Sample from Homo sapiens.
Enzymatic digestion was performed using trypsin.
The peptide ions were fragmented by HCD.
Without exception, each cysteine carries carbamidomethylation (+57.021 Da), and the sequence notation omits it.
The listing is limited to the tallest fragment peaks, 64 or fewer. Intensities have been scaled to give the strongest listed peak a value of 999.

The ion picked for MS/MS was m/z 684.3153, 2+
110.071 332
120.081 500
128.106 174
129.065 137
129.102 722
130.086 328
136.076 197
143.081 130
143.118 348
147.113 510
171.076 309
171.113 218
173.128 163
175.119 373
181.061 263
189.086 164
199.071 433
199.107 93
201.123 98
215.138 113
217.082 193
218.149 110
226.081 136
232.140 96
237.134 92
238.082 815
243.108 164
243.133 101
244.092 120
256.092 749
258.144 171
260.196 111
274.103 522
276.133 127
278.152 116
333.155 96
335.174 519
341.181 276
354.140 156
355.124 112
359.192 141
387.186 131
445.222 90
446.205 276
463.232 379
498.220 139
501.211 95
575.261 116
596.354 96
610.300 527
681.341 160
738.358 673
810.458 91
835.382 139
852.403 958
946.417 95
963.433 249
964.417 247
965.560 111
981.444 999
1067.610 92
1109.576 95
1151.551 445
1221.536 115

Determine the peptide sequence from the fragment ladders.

Precursor record: m/z 684.3153 | charge 2+ | neutral mass 1366.616 Da.

In the y series, reading runs from the C-terminus and begins at water plus a proton (19.018):
y1 147.113: +128.095 = K
y2 278.152: +131.039 = M
y3 335.174: +57.022 = G
y4 463.232: +128.058 = Q
y5 610.300: +147.068 = F
y6 681.341: +71.041 = A
y7 738.358: +57.017 = G
y8 852.403: +114.045 = N
y9 981.444: +129.041 = E
y11 1151.551: +170.107 = possibly A + V, or G + L/I
From the last y ion to the whole peptide (MH+): 216.07 = possibly D + T, or E + S

b ions in order from the N-terminus, measured from a proton (1.007):
b2 217.082: +216.075 = possibly D + T, or E + S
b3 274.103: +57.021 = G
b4 387.186: +113.083 = L/I

What the steps support is [216.075]GLENGAFQGMK; they leave the rest open. Leu and Ile weigh the same, so both are written L.

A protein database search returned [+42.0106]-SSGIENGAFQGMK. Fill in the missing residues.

216.075 = [+42.0106]-SS (calculated 216.075)
Total: 1366.619 Da calculated, 1366.616 Da from the precursor.

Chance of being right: 99%
Labelled peaks:
  120.081 immonium F
  129.065 int(GA)
  129.102 y1-H2O
  130.086 y1-NH3
  143.118 int(GI-CO)
  147.113 y1
  171.113 int(GI)
  189.086 a2
  199.071 b2-H2O
  215.138 int(IE-CO)
  217.082 b2
  226.081 int(EN-H2O)
  243.108 int(NGA)
  243.133 int(IE)
  244.092 int(EN)
  256.092 b3-H2O
  258.144 int(SGI)
  274.103 b3
  276.133 int(FQ)
  278.152 y2
  333.155 int(FQG)
  335.174 y3
  359.192 a4
  387.186 b4
  445.222 y4-H2O
  446.205 y4-NH3
  463.232 y4
  498.220 b5-H2O
  610.300 y5
  681.341 y6
  738.358 y7
  835.382 y8-NH3
  852.403 y8
  963.433 y9-H2O
  964.417 y9-NH3
  981.444 y9
  1151.551 y11